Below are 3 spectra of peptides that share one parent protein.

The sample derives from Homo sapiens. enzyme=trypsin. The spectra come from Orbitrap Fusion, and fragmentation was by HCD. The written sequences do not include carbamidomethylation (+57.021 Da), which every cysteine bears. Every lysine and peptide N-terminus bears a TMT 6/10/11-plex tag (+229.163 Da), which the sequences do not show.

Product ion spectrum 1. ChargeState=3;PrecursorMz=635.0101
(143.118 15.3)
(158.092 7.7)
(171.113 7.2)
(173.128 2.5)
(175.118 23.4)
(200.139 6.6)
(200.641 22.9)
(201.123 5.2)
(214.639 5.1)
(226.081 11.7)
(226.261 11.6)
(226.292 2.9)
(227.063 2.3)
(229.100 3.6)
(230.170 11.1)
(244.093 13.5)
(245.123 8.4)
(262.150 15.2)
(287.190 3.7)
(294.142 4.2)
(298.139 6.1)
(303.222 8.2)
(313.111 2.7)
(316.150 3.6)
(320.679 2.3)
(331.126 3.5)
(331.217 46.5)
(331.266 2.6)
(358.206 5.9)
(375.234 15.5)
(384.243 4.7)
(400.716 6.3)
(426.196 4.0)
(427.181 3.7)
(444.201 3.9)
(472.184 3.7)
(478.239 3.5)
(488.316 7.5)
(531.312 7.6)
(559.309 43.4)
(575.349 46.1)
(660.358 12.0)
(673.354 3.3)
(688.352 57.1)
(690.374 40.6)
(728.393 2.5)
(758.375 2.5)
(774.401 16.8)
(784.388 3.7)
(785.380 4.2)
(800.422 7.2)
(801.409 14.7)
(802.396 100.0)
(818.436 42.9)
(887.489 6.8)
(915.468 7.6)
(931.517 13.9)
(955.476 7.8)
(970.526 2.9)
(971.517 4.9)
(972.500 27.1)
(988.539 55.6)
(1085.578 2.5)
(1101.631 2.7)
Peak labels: y1 = 175.118 | y2 = 262.150 | y3 = 375.234 | y4 = 488.316 | y5 = 575.349 | y6 = 690.374 | y7 = 818.436 | y8 = 931.517 | y9 = 988.539 | y10 = 1101.631 | b1 = 331.217 | b3 = 559.309 | b4 = 688.352 | b5 = 802.396 | b7 = 972.500 | b8 = 1085.578 | y1-NH3 = 158.092 | y2-NH3 = 245.123 | y3-NH3 = 358.206 | y6-NH3 = 673.354 | y7-H2O = 800.422 | y7-NH3 = 801.409 | y7-H2O^2+ = 400.716 | y9-H2O = 970.526 | y9-NH3 = 971.517 | b5-H2O = 784.388 | b7-NH3 = 955.476 | a1 = 303.222 | a3 = 531.312 | a4 = 660.358 | a5 = 774.401 | IG-CO internal = 143.118 | IG internal = 171.113 | SL-CO internal = 173.128 | SL internal = 201.123 | EN-H2O internal = 226.081 | PM internal = 229.100 | EN internal = 244.093 | DSL-H2O internal = 298.139 | QDS-H2O internal = 313.111 | DSL internal = 316.150 | QDS internal = 331.126 | PMEN internal = 472.184 | whole tag = 230.170
Candidates, best first: {"TPMENIGLQDSLLSR": "99%"}

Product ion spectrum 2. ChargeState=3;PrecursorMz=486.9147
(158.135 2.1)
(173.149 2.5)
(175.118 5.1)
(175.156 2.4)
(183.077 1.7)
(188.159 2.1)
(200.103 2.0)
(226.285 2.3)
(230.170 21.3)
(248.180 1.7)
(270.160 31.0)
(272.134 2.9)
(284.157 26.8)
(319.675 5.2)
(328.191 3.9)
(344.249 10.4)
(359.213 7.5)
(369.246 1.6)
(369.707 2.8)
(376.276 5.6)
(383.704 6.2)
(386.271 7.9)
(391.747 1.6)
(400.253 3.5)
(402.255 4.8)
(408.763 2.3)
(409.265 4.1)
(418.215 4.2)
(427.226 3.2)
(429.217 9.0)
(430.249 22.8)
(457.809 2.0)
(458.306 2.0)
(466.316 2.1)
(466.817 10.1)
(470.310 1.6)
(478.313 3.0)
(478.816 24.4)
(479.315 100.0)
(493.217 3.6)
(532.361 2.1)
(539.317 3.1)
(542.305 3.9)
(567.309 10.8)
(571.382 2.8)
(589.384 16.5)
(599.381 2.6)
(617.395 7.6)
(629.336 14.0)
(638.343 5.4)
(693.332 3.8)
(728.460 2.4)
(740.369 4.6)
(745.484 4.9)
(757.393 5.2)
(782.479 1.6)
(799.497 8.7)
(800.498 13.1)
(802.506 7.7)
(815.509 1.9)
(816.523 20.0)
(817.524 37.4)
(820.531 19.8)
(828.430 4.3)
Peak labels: y1 = 175.118 | y4 = 493.217 | y6 = 693.332 | b1 = 359.213 | b2 = 430.249 | b3 = 567.309 | b3^2+ = 284.157 | b4 = 638.343 | b4^2+ = 319.675 | b5^2+ = 383.704 | y2-NH3 = 272.134 | y4-CH4SO = 429.217 | y5-CH4SO = 542.305 | y6-CH4SO = 629.336 | y7-CH4SO = 757.393 | y8-CH4SO = 828.430 | b6-H2O^2+ = 418.215 | a2 = 402.255 | a3 = 539.317 | whole tag = 230.170
Candidates, best first: {"EAHAQSIGM[+15.9949]NR": "99%"}

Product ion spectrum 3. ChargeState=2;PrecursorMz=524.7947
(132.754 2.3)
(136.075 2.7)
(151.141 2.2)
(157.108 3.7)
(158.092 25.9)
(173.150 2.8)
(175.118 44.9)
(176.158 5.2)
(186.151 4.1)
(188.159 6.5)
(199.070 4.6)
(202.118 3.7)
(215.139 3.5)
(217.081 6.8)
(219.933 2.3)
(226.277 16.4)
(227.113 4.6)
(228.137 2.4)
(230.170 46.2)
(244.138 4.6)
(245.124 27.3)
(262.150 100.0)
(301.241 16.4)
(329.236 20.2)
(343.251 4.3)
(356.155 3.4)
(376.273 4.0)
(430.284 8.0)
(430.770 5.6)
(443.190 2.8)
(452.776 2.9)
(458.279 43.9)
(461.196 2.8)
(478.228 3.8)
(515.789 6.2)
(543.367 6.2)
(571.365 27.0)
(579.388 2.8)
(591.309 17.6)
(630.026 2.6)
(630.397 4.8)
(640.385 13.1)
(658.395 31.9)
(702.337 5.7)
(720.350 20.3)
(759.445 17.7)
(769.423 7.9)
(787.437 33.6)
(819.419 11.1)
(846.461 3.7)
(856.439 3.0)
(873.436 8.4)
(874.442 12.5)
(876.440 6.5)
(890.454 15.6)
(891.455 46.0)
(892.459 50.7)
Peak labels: y1 = 175.118 | y2 = 262.150 | y4 = 478.228 | y5 = 591.309 | y6 = 720.350 | b1 = 329.236 | b2 = 458.279 | b3 = 571.365 | b4 = 658.395 | b5 = 787.437 | y1-H2O = 157.108 | y1-NH3 = 158.092 | y2-H2O = 244.138 | y2-NH3 = 245.124 | y4-NH3 = 461.196 | y6-H2O = 702.337 | b4-H2O = 640.385 | b5-H2O = 769.423 | a1 = 301.241 | a2 = 430.284 | a3 = 543.367 | a4 = 630.397 | a5 = 759.445 | prec-H2O^2+ = 515.789 | SE-H2O internal = 199.070 | SE internal = 217.081 | whole tag = 230.170
Candidates, best first: {"VELSESR": "99%"}

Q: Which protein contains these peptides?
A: DNA replication licensing factor MCM3 (MCM3, P25205).

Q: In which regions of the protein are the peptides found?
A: TPMENIGLQDSLLSR (464-478), VELSESR (737-743), EAHAQSIGMNR (757-767).

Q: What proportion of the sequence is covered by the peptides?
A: Sequence coverage: 33/808 residues, 4%.